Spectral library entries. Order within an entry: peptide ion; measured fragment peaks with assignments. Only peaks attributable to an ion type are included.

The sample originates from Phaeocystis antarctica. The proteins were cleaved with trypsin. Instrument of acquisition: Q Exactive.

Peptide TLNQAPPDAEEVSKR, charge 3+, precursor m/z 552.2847
141.102/101 (internal AP-CO)
169.097/83 (internal AP)
175.119/148 (y1+)
185.092/12 (internal PD-CO)
187.144/752 (a2+)
197.128/12 (b2-H2O+)
213.086/37 (internal PD)
215.139/142 (b2+)
243.108/303 (internal NQ)
245.161/19 (y4++)
310.139/66 (internal PPD)
311.173/13 (b3-H2O+)
314.146/134 (internal NQA)
329.180/42 (b3+)
373.221/14 (y3-NH3+)
381.176/42 (internal APPD)
390.247/76 (y3+)
409.722/36 (y7++)
467.234/35 (y8++)
489.314/67 (y4+)
510.215/15 (internal PPDAE)
515.761/231 (y9++)
555.282/36 (y10-H2O++)
555.784/41 (y10-H2O++ iso1)
564.287/1000 (y10++)
599.806/55 (y11++)
600.310/60 (y11++ iso1)
618.356/89 (y5+)
655.320/35 (y12-NH3++)
747.398/61 (y6+)
818.434/125 (y7+)
933.464/94 (y8+)
1030.512/285 (y9+)
1127.569/246 (y10+)
1198.607/40 (y11+)
Est. probability: 99%

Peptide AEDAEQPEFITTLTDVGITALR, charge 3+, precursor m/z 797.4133
171.113/129 (internal GI)
173.092/258 (a2+)
175.119/392 (y1+)
187.071/143 (internal DA)
197.128/189 (internal IT-H2O)
199.107/129 (internal PE-CO)
201.087/315 (b2+)
215.138/175 (internal IT)
227.102/305 (internal PE)
316.113/510 (b3+)
316.151/172 (internal TDV)
374.170/344 (internal PEF)
387.151/230 (b4+)
442.277/696 (y4-H2O+)
460.288/310 (y4+)
487.254/119 (internal PEFI)
516.196/144 (b5+)
555.358/266 (y5-H2O+)
573.374/193 (y5+)
613.364/129 (y6-NH3+)
630.393/1000 (y6+)
644.252/266 (b6+)
729.460/569 (y7+)
844.487/444 (y8+)
945.535/866 (y9+)
1017.425/133 (b9+)
1058.621/257 (y10+)
1159.666/215 (y11+)
1260.720/234 (y12+)
Est. probability: 90%